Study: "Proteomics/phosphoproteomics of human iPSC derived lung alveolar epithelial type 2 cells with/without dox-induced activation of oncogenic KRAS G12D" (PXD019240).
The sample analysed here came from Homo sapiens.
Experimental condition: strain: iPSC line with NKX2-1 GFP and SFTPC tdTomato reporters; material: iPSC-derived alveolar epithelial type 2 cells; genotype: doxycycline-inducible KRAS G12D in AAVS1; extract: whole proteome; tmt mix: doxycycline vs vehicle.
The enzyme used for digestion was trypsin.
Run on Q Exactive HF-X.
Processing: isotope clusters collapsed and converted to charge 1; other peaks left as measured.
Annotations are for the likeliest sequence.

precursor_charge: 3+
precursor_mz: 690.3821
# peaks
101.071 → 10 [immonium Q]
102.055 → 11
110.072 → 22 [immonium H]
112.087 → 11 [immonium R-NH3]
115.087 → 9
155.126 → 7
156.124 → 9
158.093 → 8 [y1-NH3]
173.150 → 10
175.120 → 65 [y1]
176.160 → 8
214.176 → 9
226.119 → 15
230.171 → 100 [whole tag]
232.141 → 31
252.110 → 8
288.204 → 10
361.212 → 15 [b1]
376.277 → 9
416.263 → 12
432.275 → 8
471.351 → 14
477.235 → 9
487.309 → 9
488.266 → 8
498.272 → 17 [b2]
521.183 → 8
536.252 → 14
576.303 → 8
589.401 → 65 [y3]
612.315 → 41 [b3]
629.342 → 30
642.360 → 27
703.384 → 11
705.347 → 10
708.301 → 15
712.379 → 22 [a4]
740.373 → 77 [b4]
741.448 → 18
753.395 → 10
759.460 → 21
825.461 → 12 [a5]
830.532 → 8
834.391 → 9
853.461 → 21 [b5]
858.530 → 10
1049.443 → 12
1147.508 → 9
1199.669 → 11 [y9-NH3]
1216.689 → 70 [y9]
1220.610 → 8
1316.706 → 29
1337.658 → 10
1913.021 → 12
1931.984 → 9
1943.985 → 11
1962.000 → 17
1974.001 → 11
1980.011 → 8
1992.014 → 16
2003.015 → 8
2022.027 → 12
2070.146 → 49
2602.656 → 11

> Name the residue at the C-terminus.
Arginine, symbol R.

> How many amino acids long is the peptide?
The peptide has 14 residues.

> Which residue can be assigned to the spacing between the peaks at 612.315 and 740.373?
The distance between the peaks is 128.058, which fits the residue mass of glutamine (Q), 128.059.

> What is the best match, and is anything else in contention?
[+229.1629]-MHNQIPQVTSDGK[+229.1629]R [99%]

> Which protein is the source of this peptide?
ATP-dependent RNA helicase DDX1 (DDX1, Q92499), residues 387 to 400.

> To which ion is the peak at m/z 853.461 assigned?
m/z: 853.461 | Ion: b5 | Description: the first 5 residues (MHNQI), charge 1+

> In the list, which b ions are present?
b1, b2, b3, b4 and b5.

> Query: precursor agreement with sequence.
The computed m/z is 690.3824; the error is therefore -0.4 ppm.